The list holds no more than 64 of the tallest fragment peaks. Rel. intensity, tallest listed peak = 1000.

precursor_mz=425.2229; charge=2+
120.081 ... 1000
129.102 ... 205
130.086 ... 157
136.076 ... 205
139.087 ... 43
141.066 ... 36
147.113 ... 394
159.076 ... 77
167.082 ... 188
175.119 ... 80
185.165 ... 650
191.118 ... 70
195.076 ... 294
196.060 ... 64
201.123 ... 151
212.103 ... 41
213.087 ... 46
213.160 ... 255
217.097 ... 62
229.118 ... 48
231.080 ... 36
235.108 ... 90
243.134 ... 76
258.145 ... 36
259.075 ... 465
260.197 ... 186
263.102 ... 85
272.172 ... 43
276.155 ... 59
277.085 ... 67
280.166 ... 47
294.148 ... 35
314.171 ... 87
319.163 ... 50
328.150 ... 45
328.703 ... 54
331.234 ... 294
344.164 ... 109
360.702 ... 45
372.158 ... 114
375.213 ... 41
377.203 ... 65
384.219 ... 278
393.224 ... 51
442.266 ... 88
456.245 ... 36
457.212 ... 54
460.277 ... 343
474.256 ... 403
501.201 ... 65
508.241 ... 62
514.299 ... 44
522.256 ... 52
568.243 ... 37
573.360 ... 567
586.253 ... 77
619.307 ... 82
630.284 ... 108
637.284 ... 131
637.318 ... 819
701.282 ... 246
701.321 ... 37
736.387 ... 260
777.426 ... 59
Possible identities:
- EM[+15.9949]IEALK: 90%
- EM[+15.9949]LELAK: 5%
Elemental formula: C36H64N8O13S | Calculated mass: 848.4314 Da | Mass error: -0.1 ppm | Observed mass: 848.431 Da | Order not shown by the fragments: none
Annotated peaks for the leading candidate: y1-H2O (129.10) | y1-NH3 (130.09) | y1 (147.11) | b2-CH4SO (213.09) | b2-H2O (259.08) | y2 (260.20) | b2 (277.09) | int(IEA) (314.17) | y6-CH4SO 2+ (328.70) | y3 (331.23) | y6 2+ (360.70) | b3-H2O (372.16) | precursor-CH4SO 2+ (393.22) | y4-H2O (442.27) | y4 (460.28) | b4-H2O (501.20) | y5 (573.36)
Apparently also in the isolation window: IVYPTEK (2+), giving b2 (213.16) | y2 (276.16) | y3 (377.20) | y4 (474.26) | y5 (637.32) | y6 (736.39)

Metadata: The sample was taken from Homo sapiens. Cells lysed in RIPA buffer with protease and phosphatase inhibitors; 25 µg protein digested with the iST kit (trypsin, 2 h) on a PreON robot; label-free LC-MS/MS on an Orbitrap Exploris 480. Sample details: material: PBMC-derived macrophages; treatment: IFN-gamma; dose: 10 ng/mL; time: 48 h; medium: RPMI-1640 with 5% human serum and M-CSF. Protease used: trypsin. Acquisition: HCD on Orbitrap Exploris 480.